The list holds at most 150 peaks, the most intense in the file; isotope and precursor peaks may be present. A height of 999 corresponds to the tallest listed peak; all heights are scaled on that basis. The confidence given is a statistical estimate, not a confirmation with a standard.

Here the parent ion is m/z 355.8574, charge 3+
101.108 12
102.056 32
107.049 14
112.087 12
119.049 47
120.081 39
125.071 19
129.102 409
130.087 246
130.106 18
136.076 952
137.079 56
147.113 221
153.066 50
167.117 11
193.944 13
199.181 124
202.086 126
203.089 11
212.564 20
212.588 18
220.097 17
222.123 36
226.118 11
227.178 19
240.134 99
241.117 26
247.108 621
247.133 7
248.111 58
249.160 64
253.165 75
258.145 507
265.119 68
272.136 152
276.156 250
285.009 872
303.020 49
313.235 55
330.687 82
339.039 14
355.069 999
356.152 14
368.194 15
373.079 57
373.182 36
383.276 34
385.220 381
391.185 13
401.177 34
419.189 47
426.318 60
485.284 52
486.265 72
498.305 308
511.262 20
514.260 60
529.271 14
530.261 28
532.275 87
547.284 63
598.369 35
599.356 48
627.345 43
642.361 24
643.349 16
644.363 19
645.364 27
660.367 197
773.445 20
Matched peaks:
mz,ion
147.113,y1 +K
276.156,y2 +E
391.185,y3 +D
547.284,y4 +R
660.367,y5 +I
330.687,y5++
773.445,y6 +I
129.102,y1-H2O
130.087,y1-NH3
258.145,y2-H2O
529.271,y4-H2O
530.261,y4-NH3
642.361,y5-H2O
643.349,y5-NH3
102.056,a1
265.119,a2
383.276,internal-IIR
385.220,internal-IRD
401.177,internal-RDE
498.305,internal-IIRD
514.260,internal-IRDE
101.108,imm. K
112.087,imm. R-NH3
136.076,imm. Y
130.106,y1-H2O iso1
137.079,imm. Y iso1
ID: EYIIRDEK
Estimated confidence: high
Modifications: none | Chemical formula: C47H76N12O16 | Calculated monoisotopic mass: 1064.5502 Da | Matched intensity: 49% | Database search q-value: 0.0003 | Protein: Uncharacterized protein YydD (yydD, Q45598) | Residues: 148-155 | Precursor neutral mass: 1064.550 Da | Order taken from the database: E1-Y2

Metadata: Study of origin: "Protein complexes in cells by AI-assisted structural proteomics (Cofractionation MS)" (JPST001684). Organism of origin: Bacillus subtilis subsp. subtilis str. 168. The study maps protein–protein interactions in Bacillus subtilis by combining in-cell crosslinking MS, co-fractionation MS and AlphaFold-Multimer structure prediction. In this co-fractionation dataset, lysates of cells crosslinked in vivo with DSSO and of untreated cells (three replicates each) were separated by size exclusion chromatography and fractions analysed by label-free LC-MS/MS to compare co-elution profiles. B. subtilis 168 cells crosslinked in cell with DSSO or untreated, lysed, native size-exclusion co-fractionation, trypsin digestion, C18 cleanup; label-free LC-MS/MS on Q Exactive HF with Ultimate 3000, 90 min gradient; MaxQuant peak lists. Experimental condition: strain: 168. Proteins were subjected to digestion with trypsin.